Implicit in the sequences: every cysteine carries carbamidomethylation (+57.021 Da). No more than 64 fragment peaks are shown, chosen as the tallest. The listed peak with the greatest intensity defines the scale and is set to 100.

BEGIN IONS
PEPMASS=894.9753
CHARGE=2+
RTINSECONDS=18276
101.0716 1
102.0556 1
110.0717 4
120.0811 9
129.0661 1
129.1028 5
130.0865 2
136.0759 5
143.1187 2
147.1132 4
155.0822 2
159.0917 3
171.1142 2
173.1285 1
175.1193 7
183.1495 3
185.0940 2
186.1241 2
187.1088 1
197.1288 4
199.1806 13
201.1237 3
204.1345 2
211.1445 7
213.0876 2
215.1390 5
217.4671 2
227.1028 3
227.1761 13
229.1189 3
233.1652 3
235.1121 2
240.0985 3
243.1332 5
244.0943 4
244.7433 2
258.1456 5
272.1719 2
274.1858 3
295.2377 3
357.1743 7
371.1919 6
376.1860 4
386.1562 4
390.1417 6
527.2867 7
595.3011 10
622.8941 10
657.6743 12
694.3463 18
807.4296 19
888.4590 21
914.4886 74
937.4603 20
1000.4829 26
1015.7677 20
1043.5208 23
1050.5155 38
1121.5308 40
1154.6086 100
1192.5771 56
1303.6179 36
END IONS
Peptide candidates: {"LLLEQAANEIW(+31.99)ESIK": "leaning, 80%"}
Precursor neutral mass: 1787.936 Da
Interpreted peaks:
- 101.0716: imm. Q
- 102.0556: imm. E
- 129.1028: y1-H2O
- 130.0865: y1-NH3
- 147.1132: y1
- 159.0917: imm. W
- 199.1806: a2
- 227.1761: b2
- 371.1919: int. LEQ
- 694.3463: y5
- 807.4296: y6
- 1050.5155: y8
- 1121.5308: y9
- 1192.5771: y10
- 1303.6179: y11-NH3

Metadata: Organisms in this study: Homo sapiens and Toxoplasma gondii RH. Sample details: strain: RH AP2XII-1 mAID / AP2XI-2 mAID; material: infected human foreskin fibroblast cells; genotype: AP2XII-1 and AP2XI-2 conditional double knockdown (auxin-inducible degron); treatment: indole-3-acetic acid (AP2 depletion); time: 48 h; medium: DMEM with 10% fetal bovine serum. Digest: trypsin. Instrument for these spectra: Q Exactive HF.